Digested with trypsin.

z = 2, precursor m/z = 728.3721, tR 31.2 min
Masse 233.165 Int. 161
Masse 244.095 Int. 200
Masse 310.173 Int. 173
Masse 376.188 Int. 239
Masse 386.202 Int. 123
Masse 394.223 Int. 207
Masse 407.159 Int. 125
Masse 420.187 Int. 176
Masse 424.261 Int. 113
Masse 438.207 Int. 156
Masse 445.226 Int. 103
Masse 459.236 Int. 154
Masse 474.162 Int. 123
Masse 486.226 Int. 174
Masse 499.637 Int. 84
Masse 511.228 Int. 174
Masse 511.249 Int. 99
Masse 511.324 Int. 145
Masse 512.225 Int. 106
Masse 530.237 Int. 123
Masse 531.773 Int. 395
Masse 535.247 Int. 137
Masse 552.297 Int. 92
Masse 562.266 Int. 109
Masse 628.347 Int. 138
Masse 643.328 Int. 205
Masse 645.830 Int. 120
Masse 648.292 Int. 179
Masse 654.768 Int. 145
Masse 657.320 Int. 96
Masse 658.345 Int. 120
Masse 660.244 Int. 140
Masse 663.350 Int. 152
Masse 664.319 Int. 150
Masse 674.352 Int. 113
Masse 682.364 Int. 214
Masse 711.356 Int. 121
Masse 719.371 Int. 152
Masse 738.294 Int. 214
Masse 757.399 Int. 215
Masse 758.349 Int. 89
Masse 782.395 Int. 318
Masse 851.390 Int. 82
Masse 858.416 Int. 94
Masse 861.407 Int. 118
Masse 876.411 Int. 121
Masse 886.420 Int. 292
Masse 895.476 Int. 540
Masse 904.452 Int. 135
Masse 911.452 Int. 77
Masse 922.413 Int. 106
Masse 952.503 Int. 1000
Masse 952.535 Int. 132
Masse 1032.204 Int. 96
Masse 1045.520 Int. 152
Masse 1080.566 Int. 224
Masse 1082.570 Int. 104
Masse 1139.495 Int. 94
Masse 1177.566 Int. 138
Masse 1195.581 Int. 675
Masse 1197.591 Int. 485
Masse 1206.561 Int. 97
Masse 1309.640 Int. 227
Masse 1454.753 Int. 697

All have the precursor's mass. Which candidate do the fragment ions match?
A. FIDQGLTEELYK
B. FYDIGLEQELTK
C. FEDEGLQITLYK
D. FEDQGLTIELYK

A, peptide FIDQGLTEELYK. Totals of matched b and y ions: 11 for A, 1 for B, 2 for C and 4 for D.

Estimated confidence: 0.99
Ion assignments: a(2) at 233.17 | int(DQ) at 244.10 | y(2) at 310.17 | b(3) at 376.19 | b(4)-H2O at 486.23 | y(9)-H2O++ at 531.77 | y(4) at 552.30 | y(11)-H2O++ at 645.83 | b(6)-NH3 at 657.32 | y(5)-NH3 at 664.32 | b(6) at 674.35 | parent-H2O++ at 719.37 | b(7)-H2O at 757.40 | y(6) at 782.40 | b(8)-H2O at 886.42 | y(7) at 895.48 | b(8) at 904.45 | y(8) at 952.50 | y(9) at 1080.57 | y(10)-H2O at 1177.57 | y(10) at 1195.58 | b(11) at 1309.64